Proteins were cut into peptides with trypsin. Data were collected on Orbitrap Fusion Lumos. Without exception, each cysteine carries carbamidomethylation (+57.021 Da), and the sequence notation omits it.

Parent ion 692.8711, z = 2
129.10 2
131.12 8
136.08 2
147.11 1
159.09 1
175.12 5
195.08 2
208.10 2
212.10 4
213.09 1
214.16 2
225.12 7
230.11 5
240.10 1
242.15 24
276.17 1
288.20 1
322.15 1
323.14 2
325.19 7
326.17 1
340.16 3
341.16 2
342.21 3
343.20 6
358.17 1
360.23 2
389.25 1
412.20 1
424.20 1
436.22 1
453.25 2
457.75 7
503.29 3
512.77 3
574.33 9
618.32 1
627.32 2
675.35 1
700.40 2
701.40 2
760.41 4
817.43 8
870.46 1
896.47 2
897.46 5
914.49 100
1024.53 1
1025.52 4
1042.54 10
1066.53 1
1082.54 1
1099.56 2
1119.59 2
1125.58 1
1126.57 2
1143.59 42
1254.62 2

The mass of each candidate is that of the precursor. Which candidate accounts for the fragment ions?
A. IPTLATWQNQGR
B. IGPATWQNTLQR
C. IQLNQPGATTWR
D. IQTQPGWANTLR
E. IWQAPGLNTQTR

(D)
b and y ions that find a matching peak: 1 for A, 1 for B, 4 for C, 13 for D and 2 for E.

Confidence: confident
Annotation: y(8) at 914.49; y(10) at 1143.59; b(2) at 242.15; y(9) at 1042.54; y(5) at 574.33; y(7) at 817.43; b(2)-NH3 at 225.12; b(3)-H2O at 325.19; y(8)++ at 457.75; b(3) at 343.20; internal QT at 230.11; y(8)-NH3 at 897.46; y(1) at 175.12; internal QT-H2O at 212.10; y(9)-NH3 at 1025.52; y(6) at 760.41; y(4) at 503.29; y(9)-H2O++ at 512.77; internal QTQ-H2O at 340.16; y(11)-H2O++ at 627.32; y(11)-NH3 at 1254.62; a(2) at 214.16; b(4)-H2O at 453.25; y(8)-H2O at 896.47; y(10)-NH3 at 1126.57; y(10)-H2O at 1125.58; y(9)-H2O at 1024.53; y(3) at 389.25; y(2) at 288.20; b(3)-NH3 at 326.17; internal PGWA at 412.20; imm(W) at 159.09; internal QTQ at 358.17